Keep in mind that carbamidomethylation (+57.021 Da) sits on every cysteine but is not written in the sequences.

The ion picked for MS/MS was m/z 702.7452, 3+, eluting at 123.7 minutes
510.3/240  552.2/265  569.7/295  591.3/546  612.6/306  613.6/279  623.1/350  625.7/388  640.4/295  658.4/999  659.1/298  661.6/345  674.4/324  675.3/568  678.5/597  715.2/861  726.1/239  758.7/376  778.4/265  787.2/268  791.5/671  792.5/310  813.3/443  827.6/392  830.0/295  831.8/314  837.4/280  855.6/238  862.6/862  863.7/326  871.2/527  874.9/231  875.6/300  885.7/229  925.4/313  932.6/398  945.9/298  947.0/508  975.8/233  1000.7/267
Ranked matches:
- LLAASGFITGSIIALSPYLAK (prob. 45%)
- LLAASGFLTGSIIALSPYLAK (prob. 45%)
These differ only by I and L, which have the same mass.
Precursor neutral mass: 2105.214 Da
Interpreted peaks, assuming the first:
m/z 591.3: y5
m/z 623.1: b13 2+
m/z 658.4: b14 2+
m/z 678.5: y6
m/z 715.2: b15 2+
m/z 758.7: b16 2+
m/z 791.5: y7
m/z 792.5: y7 M+1
m/z 862.6: y8
m/z 863.7: y8 M+1
m/z 975.8: y9

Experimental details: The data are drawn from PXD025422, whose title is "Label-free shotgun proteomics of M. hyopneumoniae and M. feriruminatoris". Species in the dataset: Mesomycoplasma hyopneumoniae 232 and Mycoplasma feriruminatoris. Experimental condition: strain: 232; material: cells; medium: Hayflick medium without glucose with 0.5% sodium pyruvate; time: 48 h growth. The proteins were cleaved with trypsin. Instrument and fragmentation method: LTQ Orbitrap Velos, CID. Expect fragment mass errors of up to 0.5 m/z.